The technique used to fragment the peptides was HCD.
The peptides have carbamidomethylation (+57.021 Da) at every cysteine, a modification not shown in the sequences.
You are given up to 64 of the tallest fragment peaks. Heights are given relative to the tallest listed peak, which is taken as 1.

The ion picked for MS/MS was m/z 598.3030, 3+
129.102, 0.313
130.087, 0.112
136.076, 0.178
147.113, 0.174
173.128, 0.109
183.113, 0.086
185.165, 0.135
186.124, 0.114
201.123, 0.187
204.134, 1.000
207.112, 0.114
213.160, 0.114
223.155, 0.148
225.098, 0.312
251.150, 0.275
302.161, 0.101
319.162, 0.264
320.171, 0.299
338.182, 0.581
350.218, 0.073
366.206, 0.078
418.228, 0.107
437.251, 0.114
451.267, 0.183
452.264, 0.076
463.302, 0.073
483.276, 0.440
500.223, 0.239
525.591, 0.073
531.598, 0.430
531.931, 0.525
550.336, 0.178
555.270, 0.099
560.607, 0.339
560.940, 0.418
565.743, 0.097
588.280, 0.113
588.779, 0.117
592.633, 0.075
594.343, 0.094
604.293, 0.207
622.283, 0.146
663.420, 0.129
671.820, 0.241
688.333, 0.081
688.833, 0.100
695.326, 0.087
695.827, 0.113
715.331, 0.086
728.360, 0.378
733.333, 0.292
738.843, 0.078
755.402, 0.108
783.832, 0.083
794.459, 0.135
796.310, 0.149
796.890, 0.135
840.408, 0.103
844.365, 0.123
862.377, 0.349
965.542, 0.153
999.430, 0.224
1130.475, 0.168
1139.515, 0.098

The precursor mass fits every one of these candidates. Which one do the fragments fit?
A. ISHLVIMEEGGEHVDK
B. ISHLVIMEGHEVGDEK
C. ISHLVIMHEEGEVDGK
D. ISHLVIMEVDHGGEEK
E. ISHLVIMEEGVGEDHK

C, ISHLVIMHEEGEVDGK. The b and y ion matches total 16 for A, 16 for B, 23 for C, 16 for D and 16 for E.

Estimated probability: 99%
Peaks accounted for: 129.102 [y1-H2O] | 130.087 [y1-NH3] | 147.113 [y1] | 173.128 [a2] | 183.113 [b2-H2O] | 185.165 [internal LV-CO] | 186.124 [y2-H2O] | 201.123 [b2] | 204.134 [y2] | 213.160 [internal LV] | 223.155 [internal HL-CO] | 225.098 [internal SH] | 251.150 [internal HL] | 319.162 [y3] | 320.171 [b3-H2O] | 338.182 [b3] | 350.218 [internal HLV] | 418.228 [y4] | 437.251 [internal SHLV] | 451.267 [b4] | 463.302 [internal HLVI] | 500.223 [y9++] | 531.598 [y14+++] | 531.931 [y14+++ isotope] | 550.336 [b5] | 560.607 [y15+++] | 560.940 [y15+++ isotope] | 565.743 [y10++] | 604.293 [y6] | 622.283 [y11++] | 663.420 [b6] | 671.820 [y12++] | 688.333 [b12++] | 688.833 [b12++ isotope] | 715.331 [y7-H2O] | 728.360 [y13++] | 733.333 [y7] | 794.459 [b7] | 796.890 [y14++] | 840.408 [y15++] | 844.365 [y8-H2O] | 862.377 [y8] | 999.430 [y9] | 1130.475 [y10]